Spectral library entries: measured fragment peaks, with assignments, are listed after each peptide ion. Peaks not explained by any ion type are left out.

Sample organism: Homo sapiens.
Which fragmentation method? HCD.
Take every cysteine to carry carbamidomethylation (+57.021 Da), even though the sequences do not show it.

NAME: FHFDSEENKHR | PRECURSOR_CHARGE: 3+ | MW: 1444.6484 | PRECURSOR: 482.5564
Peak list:
110.071; I=344 (imm. H)
120.081; I=329 (imm. F)
156.593; I=65 (y2^2)
175.119; I=405 (y1)
235.107; I=81 (int. FD-CO)
257.139; I=375 (a2)
263.102; I=98 (int. FD)
277.661; I=128 (y4^2)
285.134; I=1000 (b2)
294.166; I=21 (y2-H2O)
312.177; I=422 (y2)
333.177; I=67 (y5-H2O^2)
333.671; I=38 (y5-NH3^2)
342.182; I=54 (y5^2)
350.133; I=37 (int. FDS)
400.160; I=37 (int. HFD)
432.202; I=102 (b3)
433.533; I=802 (y10^3)
440.272; I=140 (y3)
441.213; I=44 (y7-H2O^2)
441.710; I=44 (y7-NH3^2)
450.218; I=344 (y7^2)
476.549; I=82 (prec-H2O^3)
476.882; I=102 (prec-NH3^3)
498.728; I=45 (y8-H2O^2)
499.224; I=67 (y8-NH3^2)
507.733; I=275 (y8^2)
537.284; I=36 (y4-NH3)
547.229; I=52 (b4)
554.313; I=243 (y4)
572.262; I=112 (y9-H2O^2)
572.756; I=201 (y9-NH3^2)
581.267; I=842 (y9^2)
634.267; I=42 (b5)
649.796; I=122 (y10^2)
666.332; I=49 (y5-NH3)
683.358; I=174 (y5)
763.304; I=50 (b6)
812.394; I=45 (y6)
892.349; I=55 (b7)
899.433; I=161 (y7)
1014.459; I=107 (y8)
Conf.: 0.99

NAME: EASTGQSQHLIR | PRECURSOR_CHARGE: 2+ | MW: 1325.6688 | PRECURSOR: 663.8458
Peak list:
173.093; I=188 (a2)
175.120; I=666 (y1)
288.205; I=591 (y2)
401.292; I=215 (y3)
538.349; I=527 (y4)
753.444; I=1000 (y6)
938.524; I=609 (y8)
1126.597; I=182 (y10)
Conf.: 0.99

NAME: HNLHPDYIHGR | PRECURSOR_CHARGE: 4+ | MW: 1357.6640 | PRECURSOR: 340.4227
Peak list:
110.072; I=1000 (imm. H)
112.087; I=13 (imm. R-NH3)
136.076; I=84 (imm. Y)
158.092; I=20 (y1-NH3)
175.119; I=82 (y1)
185.091; I=65 (int. PD-CO)
185.106; I=111 (y3^2)
195.088; I=16 (int. HG)
213.087; I=198 (int. PD)
215.114; I=31 (y2-NH3)
232.141; I=310 (y2)
234.100; I=30 (b2-H2O)
235.082; I=48 (b2-NH3)
241.644; I=35 (y4^2)
251.104; I=71 (int. DY-CO)
251.150; I=20 (int. LH)
251.629; I=34 (b4^2)
252.109; I=307 (b2)
279.096; I=20 (int. DY)
286.480; I=151 (y7^3)
323.176; I=33 (y5^2)
347.182; I=315 (b3-H2O)
352.172; I=39 (y3-NH3)
357.669; I=232 (b6^2)
365.193; I=213 (b3)
369.199; I=399 (y3)
376.151; I=113 (int. PDY)
380.691; I=74 (y6^2)
429.217; I=116 (y7^2)
439.201; I=40 (b7^2)
474.254; I=42 (a4)
482.286; I=135 (y4)
502.253; I=89 (b4)
645.347; I=154 (y5)
714.334; I=20 (b6)
760.370; I=150 (y6)
Conf.: 0.99

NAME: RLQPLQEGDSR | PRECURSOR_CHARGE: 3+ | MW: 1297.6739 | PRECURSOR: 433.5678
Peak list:
112.088; I=14 (imm. R-NH3)
157.109; I=14 (y1-H2O)
158.094; I=26 (y1-NH3)
175.120; I=47 (y1)
183.151; I=84 (int. PL-CO)
199.631; I=20 (b3^2)
211.146; I=30 (int. PL)
240.100; I=14 (int. QE-H2O)
242.200; I=14 (a2)
244.143; I=13 (y2-H2O)
245.126; I=30 (y2-NH3)
248.158; I=22 (b4^2)
253.167; I=13 (b2-NH3)
258.110; I=12 (int. QE)
262.153; I=586 (y2)
270.194; I=82 (b2)
337.152; I=16 (y6-H2O^2)
339.206; I=30 (int. LQP)
370.258; I=84 (a3)
377.182; I=12 (y3)
380.244; I=35 (b3-H2O)
381.226; I=38 (b3-NH3)
398.254; I=1000 (b3)
495.306; I=30 (b4)
545.234; I=26 (y5-H2O)
563.247; I=138 (y5)
580.397; I=105 (a5)
608.393; I=134 (b5)
673.295; I=57 (y6-H2O)
674.281; I=112 (y6-NH3)
691.306; I=121 (y6)
708.458; I=10 (a6)
736.450; I=32 (b6)
Conf.: 0.99

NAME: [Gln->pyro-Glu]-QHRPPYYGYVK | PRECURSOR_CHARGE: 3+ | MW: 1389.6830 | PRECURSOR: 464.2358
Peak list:
110.072; I=107 (imm. H)
129.103; I=585 (y1-H2O)
130.087; I=384 (y1-NH3)
136.076; I=1000 (imm. Y)
147.113; I=468 (y1)
221.103; I=104 (a2)
243.116; I=109 (b4-NH3^2)
246.182; I=165 (y2)
249.099; I=240 (b2)
251.630; I=126 (b4^2)
315.167; I=83 (y5^2)
381.688; I=94 (b6^2)
384.156; I=131 (int. YYG)
405.200; I=474 (b3)
466.266; I=439 (y4)
491.731; I=144 (b8^2)
493.754; I=175 (y8^2)
502.253; I=122 (b4)
571.807; I=118 (y9^2)
572.314; I=141 (y9^2+i)
629.331; I=596 (y5)
762.369; I=299 (b6)
792.398; I=126 (y6)
889.447; I=95 (y7)
982.455; I=276 (b8)
1145.522; I=158 (b9)
Conf.: 0.99

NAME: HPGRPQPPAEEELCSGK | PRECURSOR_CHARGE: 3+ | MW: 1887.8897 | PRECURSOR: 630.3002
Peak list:
110.071; I=759 (imm. H)
129.102; I=100 (y1-H2O)
130.087; I=32 (y1-NH3)
133.043; I=44 (imm. C(cam))
147.113; I=77 (y1)
204.134; I=97 (y2)
235.119; I=120 (b2)
291.166; I=110 (y3)
311.183; I=35 (int. PGR)
337.181; I=41 (b6^2)
385.709; I=43 (b7^2)
451.197; I=76 (y4)
469.758; I=25 (b9^2)
534.274; I=52 (b10^2)
536.293; I=52 (int. PGRPQ)
564.284; I=39 (y5)
584.620; I=91 (y16^3)
598.789; I=61 (b11^2)
608.776; I=65 (y11^2)
624.296; I=207 (prec-H2O^3)
654.311; I=35 (b12-H2O^2)
663.317; I=126 (b12^2)
673.361; I=41 (b6)
719.861; I=56 (b13^2)
822.367; I=34 (y7)
827.883; I=88 (y15^2)
867.423; I=48 (y16-H2O^2)
871.905; I=27 (b16^2)
876.422; I=1000 (y16^2)
1022.458; I=31 (y9)
1119.511; I=53 (y10)
1216.561; I=33 (y11)
1325.619; I=27 (b12)
Conf.: 0.99